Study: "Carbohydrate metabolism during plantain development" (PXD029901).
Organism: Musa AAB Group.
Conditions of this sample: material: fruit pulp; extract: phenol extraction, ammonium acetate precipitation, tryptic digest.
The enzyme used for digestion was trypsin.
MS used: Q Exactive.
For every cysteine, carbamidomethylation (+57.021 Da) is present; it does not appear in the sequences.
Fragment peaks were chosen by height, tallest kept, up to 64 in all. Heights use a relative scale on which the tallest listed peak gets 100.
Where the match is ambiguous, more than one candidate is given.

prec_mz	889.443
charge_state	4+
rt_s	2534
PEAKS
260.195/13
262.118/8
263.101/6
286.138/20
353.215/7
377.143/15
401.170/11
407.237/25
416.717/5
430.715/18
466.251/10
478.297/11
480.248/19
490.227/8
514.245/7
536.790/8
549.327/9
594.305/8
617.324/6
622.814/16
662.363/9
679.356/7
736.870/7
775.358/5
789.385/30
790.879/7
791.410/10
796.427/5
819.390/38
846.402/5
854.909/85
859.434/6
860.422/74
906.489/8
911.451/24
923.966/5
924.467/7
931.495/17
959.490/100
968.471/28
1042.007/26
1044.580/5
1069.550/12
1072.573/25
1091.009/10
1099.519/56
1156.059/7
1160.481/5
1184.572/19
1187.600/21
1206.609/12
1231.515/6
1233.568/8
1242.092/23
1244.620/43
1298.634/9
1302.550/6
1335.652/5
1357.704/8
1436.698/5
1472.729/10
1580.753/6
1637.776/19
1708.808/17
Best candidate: YSRPLGDAVLDGIDFNIAGGSTEHYDELAAFLK (confidence 0.99)
Explained intensity: 88%; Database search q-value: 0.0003; Order not fixed by the main ion series: Y1-D7, G20-S21, D26-A29, A30-F31, L32-K33
Labelled peaks: y2 at 260.195 | int. FN at 262.118 | int. DF at 263.101 | int. LGD at 286.138 | int. DFN at 377.143 | b8 2+ at 430.715 | y4 at 478.297 | b9 2+ at 480.248 | int. IDFN at 490.227 | b10 2+ at 536.790 | b11 2+ at 594.305 | b12 2+ at 622.814 | b13 2+ at 679.356 | b14 2+ at 736.870 | b7 at 789.385 | y14 2+ at 790.879 | y15 2+ at 819.390 | y16-NH3 2+ at 846.402 | y16 2+ at 854.909 | b8 at 860.422 | y8 at 906.489 | y17 2+ at 911.451 | b17 2+ at 923.966 | b17 2+ 13C at 924.467 | a9 at 931.495 | b9 at 959.490 | y18 2+ at 968.471 | y19 2+ at 1042.007 | a10 at 1044.580 | y9 at 1069.550 | b10 at 1072.573 | y20-NH3 2+ at 1091.009 | y20 2+ at 1099.519 | y21 2+ at 1156.059 | y22 2+ at 1184.572 | b11 at 1187.600 | y10 at 1206.609 | y23-NH3 2+ at 1233.568 | y23 2+ at 1242.092 | b12 at 1244.620 | y24 2+ at 1298.634 | y11 at 1335.652 | b13 at 1357.704 | y12 at 1436.698 | b14 at 1472.729 | y14 at 1580.753 | y15 at 1637.776 | y16 at 1708.808